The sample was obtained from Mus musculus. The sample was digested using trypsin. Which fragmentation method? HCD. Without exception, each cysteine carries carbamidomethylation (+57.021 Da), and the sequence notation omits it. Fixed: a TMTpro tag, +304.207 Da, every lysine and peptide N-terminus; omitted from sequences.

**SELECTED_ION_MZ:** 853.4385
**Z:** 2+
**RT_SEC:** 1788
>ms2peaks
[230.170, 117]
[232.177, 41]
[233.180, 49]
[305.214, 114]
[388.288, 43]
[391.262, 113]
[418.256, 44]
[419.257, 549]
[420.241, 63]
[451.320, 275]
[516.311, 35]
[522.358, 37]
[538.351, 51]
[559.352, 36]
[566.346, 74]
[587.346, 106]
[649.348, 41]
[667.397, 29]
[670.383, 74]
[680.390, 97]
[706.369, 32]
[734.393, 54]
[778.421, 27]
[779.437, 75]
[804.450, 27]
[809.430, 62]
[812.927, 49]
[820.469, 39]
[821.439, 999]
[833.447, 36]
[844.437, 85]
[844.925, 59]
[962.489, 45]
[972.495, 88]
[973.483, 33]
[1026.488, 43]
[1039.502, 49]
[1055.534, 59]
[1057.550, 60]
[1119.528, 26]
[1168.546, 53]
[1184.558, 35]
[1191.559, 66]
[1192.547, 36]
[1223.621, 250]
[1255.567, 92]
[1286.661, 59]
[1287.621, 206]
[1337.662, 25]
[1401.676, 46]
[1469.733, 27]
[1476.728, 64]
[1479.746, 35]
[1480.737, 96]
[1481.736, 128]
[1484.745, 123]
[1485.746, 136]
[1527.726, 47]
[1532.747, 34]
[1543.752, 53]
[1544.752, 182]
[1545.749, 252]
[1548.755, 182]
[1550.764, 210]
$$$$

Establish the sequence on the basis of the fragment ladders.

The precursor's neutral mass is 1704.862 Da, given m/z 853.4385 and charge 2+.

Here is the y series, read from the C-terminus and starting from water plus a proton (19.018):
y1 451.320: +432.302 = K(+304.21)
y2 566.346: +115.026 = D
y3 680.390: +114.044 = N
y4 809.430: +129.040 = E
y5 972.495: +163.065 = Y
y6 1119.528: +147.033 = M(+15.99)
y8 1287.621: +168.093 = a gap that fits A + P (order open)
Last y ion to whole peptide (MH+): 418.25 = N with the terminal +304.21

b series (read from the N-terminus; start 1.007, a proton):
b1 419.257: +418.250 = N with the terminal +304.21
b2 516.311: +97.054 = P
b3 587.346: +71.035 = A
b(n) 1026.488: +439.142 = a gap (residues unknown)
b(n) 1255.567: +229.079 = a gap that fits D + N (order open)
From the end of the b ladder to the whole peptide (MH+, less water): 432.29 = K(+304.21)

This spectrum was matched to NPAM[Oxidation]YENDK, which has a computed mass of 1704.864 Da.

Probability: 99%
Peak labels:
451.32 → y1
566.35 → y2
680.39 → y3
809.43 → y4
972.50 → y5
1119.53 → y6
1287.62 → y8
419.26 → b1
516.31 → b2
587.35 → b3
1026.49 → b6
1255.57 → b8
1055.53 → y6-64
1223.62 → y8-64
670.38 → b4-64
833.45 → b5-64
962.49 → b6-64
1191.56 → b8-64
391.26 → a1
559.35 → a3
821.44 → precursor-64^2
844.44 → precursor-18^2
844.93 → precursor-17^2
305.21 → tag ion